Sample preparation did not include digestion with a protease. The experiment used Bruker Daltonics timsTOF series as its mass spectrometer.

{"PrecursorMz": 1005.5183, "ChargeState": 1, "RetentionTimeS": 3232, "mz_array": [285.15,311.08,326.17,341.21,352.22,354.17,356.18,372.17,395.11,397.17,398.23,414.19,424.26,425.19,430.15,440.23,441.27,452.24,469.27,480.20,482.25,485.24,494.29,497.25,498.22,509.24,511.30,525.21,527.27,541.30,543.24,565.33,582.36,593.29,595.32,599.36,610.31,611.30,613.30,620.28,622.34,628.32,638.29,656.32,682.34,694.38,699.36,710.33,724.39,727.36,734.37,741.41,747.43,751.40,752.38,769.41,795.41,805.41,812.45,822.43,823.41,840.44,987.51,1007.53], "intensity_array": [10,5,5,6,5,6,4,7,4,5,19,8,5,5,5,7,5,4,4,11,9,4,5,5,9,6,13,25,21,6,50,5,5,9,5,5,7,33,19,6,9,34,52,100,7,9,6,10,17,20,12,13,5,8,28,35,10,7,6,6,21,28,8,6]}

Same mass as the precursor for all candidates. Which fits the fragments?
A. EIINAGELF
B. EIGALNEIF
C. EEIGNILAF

Answer: C
b and y ions matched: 3 for A, 2 for B and 6 for C.

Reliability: 99%
Labelled peaks:
- y7, 747.43
- b3 +EEI, 372.17
- b5 +GN, 543.24
- b6 +I, 656.32
- b7 +L, 769.41
- b8 +A, 840.44
- b7-H2O, 751.40
- b7-NH3, 752.38
- b8-H2O, 822.43
- b8-NH3, 823.41
- a6, 628.32
- a7, 741.41
- a8, 812.45
- precursor-H2O, 987.51
- internal IGN, 285.15
- internal NIL, 341.21
- internal IGNI, 398.23